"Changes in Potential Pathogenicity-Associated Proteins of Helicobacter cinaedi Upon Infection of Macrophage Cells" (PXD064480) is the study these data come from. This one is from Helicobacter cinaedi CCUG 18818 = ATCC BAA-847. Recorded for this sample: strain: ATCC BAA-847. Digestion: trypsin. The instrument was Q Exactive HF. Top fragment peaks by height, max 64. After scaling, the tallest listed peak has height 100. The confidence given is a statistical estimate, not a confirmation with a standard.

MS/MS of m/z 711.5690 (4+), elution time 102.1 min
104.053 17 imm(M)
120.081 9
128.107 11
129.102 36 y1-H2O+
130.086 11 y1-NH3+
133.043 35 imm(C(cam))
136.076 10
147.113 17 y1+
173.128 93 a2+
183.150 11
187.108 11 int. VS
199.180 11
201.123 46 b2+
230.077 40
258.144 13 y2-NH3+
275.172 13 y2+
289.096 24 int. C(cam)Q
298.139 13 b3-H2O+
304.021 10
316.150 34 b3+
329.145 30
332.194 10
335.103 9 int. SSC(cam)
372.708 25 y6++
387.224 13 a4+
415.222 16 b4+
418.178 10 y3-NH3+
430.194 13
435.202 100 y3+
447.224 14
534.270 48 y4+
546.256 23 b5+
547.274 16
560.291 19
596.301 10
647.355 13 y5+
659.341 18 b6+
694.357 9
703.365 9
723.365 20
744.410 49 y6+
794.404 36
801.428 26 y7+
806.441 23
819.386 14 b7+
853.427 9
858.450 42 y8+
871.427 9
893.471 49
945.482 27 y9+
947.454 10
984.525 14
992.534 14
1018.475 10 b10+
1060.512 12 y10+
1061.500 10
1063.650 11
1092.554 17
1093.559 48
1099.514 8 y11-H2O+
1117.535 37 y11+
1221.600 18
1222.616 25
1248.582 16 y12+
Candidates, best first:
* VTDVMIC(cam)AGASGVSSC(cam)MGDSGGPLVC(cam)QK	near certain
Modified residues: carbamidomethylation on C7, carbamidomethylation on C16 and carbamidomethylation on C26 | Precursor mass error: +1.4 ppm | Explained intensity: 62% | Bond coverage: 19 of 27 | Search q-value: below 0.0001 | Species: Bos taurus | Order not fixed by the main ion series: V1-T2, A8-A10, S11-C16